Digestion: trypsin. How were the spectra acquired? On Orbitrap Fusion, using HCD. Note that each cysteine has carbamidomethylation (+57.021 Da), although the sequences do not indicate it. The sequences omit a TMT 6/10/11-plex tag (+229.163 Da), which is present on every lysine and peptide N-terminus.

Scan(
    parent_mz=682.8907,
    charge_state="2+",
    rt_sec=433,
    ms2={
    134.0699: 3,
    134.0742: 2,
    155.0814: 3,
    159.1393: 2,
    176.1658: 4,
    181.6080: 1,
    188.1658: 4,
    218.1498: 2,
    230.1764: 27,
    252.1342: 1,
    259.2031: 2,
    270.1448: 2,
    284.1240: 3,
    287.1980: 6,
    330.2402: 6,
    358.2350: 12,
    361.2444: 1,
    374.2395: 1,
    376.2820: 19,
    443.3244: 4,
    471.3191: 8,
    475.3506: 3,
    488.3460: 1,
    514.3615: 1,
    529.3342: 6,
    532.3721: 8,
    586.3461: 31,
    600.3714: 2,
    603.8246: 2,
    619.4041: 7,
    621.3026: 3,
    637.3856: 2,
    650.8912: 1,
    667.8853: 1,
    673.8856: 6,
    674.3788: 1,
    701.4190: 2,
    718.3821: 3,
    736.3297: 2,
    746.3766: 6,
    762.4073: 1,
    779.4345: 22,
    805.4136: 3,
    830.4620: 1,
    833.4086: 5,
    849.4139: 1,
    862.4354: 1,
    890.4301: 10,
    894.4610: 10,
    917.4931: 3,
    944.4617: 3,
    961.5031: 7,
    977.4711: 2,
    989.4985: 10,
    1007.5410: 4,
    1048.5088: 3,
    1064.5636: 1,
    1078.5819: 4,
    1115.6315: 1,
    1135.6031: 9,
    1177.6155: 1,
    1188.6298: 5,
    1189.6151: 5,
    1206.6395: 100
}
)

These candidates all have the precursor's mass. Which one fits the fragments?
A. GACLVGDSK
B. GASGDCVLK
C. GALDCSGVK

Answer: C, GALDCSGVK.

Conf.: 0.99
Identified fragments: {"a1": 259.20, "b1": 287.20, "a2": 330.24, "b2": 358.24, "y1": 376.28, "a3": 443.32, "b3": 471.32, "y2": 475.35, "y3-H2O": 514.36, "y3": 532.37, "b4": 586.35, "y4": 619.40, "prec-H2O++": 673.89, "prec-NH3++": 674.38, "a5": 718.38, "b5": 746.38, "y5-NH3": 762.41, "y5": 779.43, "a6": 805.41, "b6": 833.41, "a7": 862.44, "b7": 890.43, "y6": 894.46, "a8": 961.50, "b8": 989.50, "y7": 1007.54, "y8": 1078.58}